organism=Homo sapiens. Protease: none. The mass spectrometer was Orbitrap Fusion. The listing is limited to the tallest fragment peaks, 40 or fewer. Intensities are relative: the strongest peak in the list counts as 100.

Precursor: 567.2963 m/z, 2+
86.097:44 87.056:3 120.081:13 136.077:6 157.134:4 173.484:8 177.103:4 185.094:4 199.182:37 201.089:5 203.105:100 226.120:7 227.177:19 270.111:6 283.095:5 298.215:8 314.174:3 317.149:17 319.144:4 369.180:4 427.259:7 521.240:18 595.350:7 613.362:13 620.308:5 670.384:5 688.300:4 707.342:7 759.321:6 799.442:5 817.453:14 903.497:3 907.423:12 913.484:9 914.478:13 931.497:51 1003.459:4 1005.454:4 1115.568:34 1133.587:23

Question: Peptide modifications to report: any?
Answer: No.

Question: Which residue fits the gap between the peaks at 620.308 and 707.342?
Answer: Gap: 87.034 | Match: serine (S) | Residue mass: 87.032

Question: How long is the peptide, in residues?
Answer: It contains 11 residues.

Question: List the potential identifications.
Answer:
  LIAESVGFNPS [high, 99%]

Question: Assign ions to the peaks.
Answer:
- 203.11: y2
- 317.15: y3
- 521.24: y5
- 620.31: y6
- 707.34: y7
- 907.42: y9
- 227.18: b2
- 298.22: b3
- 427.26: b4
- 613.36: b6
- 670.38: b7
- 817.45: b8
- 931.50: b9
- 185.09: y2-H2O
- 595.35: b6-H2O
- 799.44: b8-H2O
- 913.48: b9-H2O
- 914.48: b9-NH3
- 199.18: a2
- 903.50: a9
- 1133.59: precursor
- 201.09: internal AE
- 314.17: internal IAE
- 319.14: internal GFN
- 86.10: immonium L/I
- 87.06: immonium N
- 120.08: immonium F